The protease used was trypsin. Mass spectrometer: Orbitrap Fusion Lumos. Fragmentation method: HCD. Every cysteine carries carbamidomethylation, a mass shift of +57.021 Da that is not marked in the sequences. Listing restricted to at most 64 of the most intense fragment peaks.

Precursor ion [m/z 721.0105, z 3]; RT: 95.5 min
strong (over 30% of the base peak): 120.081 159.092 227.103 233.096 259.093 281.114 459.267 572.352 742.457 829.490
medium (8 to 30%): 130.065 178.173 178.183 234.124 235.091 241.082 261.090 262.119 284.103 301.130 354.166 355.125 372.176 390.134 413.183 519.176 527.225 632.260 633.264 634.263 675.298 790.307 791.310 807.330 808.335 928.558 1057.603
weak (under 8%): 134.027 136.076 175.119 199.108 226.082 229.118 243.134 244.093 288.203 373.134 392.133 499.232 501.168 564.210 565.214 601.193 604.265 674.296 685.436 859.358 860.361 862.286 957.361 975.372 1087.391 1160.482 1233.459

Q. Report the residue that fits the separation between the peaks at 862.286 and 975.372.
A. The distance between the peaks is 113.086, which fits the residue mass of leucine or isoleucine (L/I), 113.084.

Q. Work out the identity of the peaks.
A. y8 (829.490), y5 (572.352), y7 (742.457), y4 (459.267), y9 (928.558), internal LEQ[Deamidated] (372.176), y10 (1057.603), b3-H2O (355.125), internal LEQ[Deamidated]-H2O (354.166), y6 (685.436), y1 (175.119), b7 (862.286), b8 (975.372), b8-H2O (957.361), b2-H2O (226.082), b9-NH3 (1087.391), b5-H2O (601.193), b3 (373.134), y2 (288.203), b2 (244.093), b10 (1233.459)

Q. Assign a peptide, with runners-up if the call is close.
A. ENEMDENLEQ[Deamidated]VSGIIGNLR - 0.98

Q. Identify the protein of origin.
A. Synaptosomal-associated protein 25 (SNAP25, P60878, Gallus gallus), residues 143 to 161 (not unique: other genes encoding it, 1).

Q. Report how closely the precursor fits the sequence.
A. Calculated m/z 721.0074 implies an error of +4.3 ppm.